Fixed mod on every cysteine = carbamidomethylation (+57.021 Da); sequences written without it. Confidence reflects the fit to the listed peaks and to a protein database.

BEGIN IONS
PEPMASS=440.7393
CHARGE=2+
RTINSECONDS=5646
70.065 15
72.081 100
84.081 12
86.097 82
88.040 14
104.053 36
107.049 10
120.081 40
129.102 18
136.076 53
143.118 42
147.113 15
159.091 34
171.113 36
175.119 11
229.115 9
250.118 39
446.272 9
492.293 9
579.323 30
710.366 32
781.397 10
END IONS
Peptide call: VAMSFLGR
Estimated probability: 0.99
Other contenders: none
Molecular formula: C39H65N11O10S
Theoretical neutral mass: 879.4637 Da
Explained intensity: 65%
Bonds covered: 5 of 7
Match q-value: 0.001
Protein: YKT6 (Yeast v-SNARE) homolog (ykt-6, Q9TXZ9)
Position in protein: 91-98
Species: Caenorhabditis elegans
What each peak is: 72.081 [V immonium], 86.097 [L/I immonium], 104.053 [M immonium], 120.081 [F immonium], 143.118 [a2], 171.113 [b2], 175.119 [y1], 492.293 [y4], 579.323 [y5], 710.366 [y6], 781.397 [y7]

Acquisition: The sample derives from Caenorhabditis elegans. The study asks how C. elegans encodes a learned salt concentration, and seeks neuronal targets of the kinase PKC-1. Neuron-specific proteins were biotinylated by pan-neuronal TurboID and enriched with streptavidin. Total and phosphopeptide profiles were then compared between pkc-1 loss-of-function mutants and worms expressing gain-of-function pkc-1 pan-neuronally, in triplicate. enzyme=trypsin. The fragmentation method was HCD, and the measurements were made on Q Exactive HF.